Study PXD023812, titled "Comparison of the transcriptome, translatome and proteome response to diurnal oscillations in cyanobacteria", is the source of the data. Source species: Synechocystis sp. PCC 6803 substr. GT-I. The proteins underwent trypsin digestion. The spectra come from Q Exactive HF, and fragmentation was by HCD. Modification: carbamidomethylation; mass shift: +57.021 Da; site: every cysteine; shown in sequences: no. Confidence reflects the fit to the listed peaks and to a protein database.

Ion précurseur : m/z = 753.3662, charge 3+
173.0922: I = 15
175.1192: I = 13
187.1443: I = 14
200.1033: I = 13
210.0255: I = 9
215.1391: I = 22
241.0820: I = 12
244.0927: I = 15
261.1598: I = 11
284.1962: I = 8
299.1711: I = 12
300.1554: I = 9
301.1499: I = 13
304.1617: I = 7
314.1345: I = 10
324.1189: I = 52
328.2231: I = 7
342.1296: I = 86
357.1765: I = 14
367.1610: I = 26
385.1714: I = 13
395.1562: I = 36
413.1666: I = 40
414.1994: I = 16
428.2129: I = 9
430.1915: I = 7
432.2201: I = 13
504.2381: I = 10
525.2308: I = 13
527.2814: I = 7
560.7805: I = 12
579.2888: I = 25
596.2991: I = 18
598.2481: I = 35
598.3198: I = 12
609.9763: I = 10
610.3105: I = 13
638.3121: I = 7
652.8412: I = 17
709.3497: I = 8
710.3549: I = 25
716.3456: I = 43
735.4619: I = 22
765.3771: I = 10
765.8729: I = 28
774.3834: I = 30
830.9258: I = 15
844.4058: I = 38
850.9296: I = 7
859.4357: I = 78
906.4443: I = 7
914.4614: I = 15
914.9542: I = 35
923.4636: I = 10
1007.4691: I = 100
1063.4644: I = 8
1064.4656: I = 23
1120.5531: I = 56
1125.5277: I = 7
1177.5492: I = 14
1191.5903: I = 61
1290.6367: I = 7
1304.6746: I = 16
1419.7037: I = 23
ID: [Gln->pyro-Glu]-QETAQGLQDLAIYQHFQER
Match probability: 0.99
Modifications: cyclisation to pyroglutamate on the N-terminus; Share of listed intensity explained: 81%; Bond coverage: 17 of 18; Protein's organism: Synechocystis sp.; Order not shown by the fragments: Q1-E2
Fragment annotation: {"TA internal": 173.09, "y1": 175.12, "AQ internal": 200.10, "b2": 241.08, "QD internal": 244.09, "QGL internal": 299.17, "DLA internal": 300.16, "TAQ internal": 301.15, "y2": 304.16, "a3": 314.13, "b3-18": 324.12, "b3": 342.13, "LQD internal": 357.18, "a4": 385.17, "b4-18": 395.16, "b4": 413.17, "GLQD internal": 414.20, "QDLA internal": 428.21, "ETAQ internal": 430.19, "y3": 432.22, "y7^2": 504.24, "y8^2": 560.78, "y4": 579.29, "y9^2": 596.30, "b6": 598.25, "y10^2": 652.84, "y11^2": 710.35, "y5": 716.35, "y12-18^2": 765.38, "y12-17^2": 765.87, "y12^2": 774.38, "y13^2": 830.93, "y6": 844.41, "y14-17^2": 850.93, "y14^2": 859.44, "y15-18^2": 914.46, "y15-17^2": 914.95, "y15^2": 923.46, "y7": 1007.47, "y8": 1120.55, "y9": 1191.59, "y10": 1304.67, "y11": 1419.70}